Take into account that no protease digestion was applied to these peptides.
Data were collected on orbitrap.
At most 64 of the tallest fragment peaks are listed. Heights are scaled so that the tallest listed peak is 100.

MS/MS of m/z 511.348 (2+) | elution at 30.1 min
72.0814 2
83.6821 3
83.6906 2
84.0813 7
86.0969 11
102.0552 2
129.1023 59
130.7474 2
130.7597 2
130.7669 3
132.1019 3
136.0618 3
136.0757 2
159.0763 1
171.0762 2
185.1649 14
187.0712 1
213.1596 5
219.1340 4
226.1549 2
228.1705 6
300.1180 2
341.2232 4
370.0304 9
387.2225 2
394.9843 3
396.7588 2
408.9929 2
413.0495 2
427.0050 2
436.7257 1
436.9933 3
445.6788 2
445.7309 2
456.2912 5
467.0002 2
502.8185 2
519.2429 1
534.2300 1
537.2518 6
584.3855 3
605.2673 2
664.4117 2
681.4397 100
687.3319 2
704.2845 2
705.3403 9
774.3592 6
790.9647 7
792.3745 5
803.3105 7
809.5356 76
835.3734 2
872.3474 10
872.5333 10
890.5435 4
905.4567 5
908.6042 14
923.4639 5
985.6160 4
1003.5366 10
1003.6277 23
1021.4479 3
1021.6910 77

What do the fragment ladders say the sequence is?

The neutral mass is 1020.681 Da for the 2+ precursor at m/z 511.348.

Beginning at water plus a proton (19.018), read the y ions from the C-terminus:
y1 132.1019: +113.0841 = L/I
y ion 456.2912: +324.1893 = an unread stretch
y ion 584.3855: +128.0943 = K
y ion 681.4397: +97.0542 = P
y ion 809.5356: +128.0959 = K
y ion 908.6042: +99.0686 = V
Spacing between the final y ion and MH+: 113.08 = L/I

Partial sequence: LVKPK<gap 324.1893>L. Mass does not tell L from I, so L stands for either.

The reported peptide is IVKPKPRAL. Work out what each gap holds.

324.1893: PRA, 324.191 by calculation
Total: 1020.681 Da calculated, 1020.681 Da from the precursor.

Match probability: 0.99
Peak labels: 681.4397 is y6; 1021.6910 is prec; 809.5356 is y7; 185.1649 is a2; 908.6042 is y8; 86.0969 is imm(L/I); 84.0813 is imm(K-NH3); 228.1705 is internal VK; 213.1596 is b2; 456.2912 is y4; 341.2232 is y6²⁺; 132.1019 is y1; 584.3855 is y5; 396.7588 is y7-NH3²⁺; 226.1549 is internal KP; 664.4117 is y6-NH3; 72.0814 is imm(V)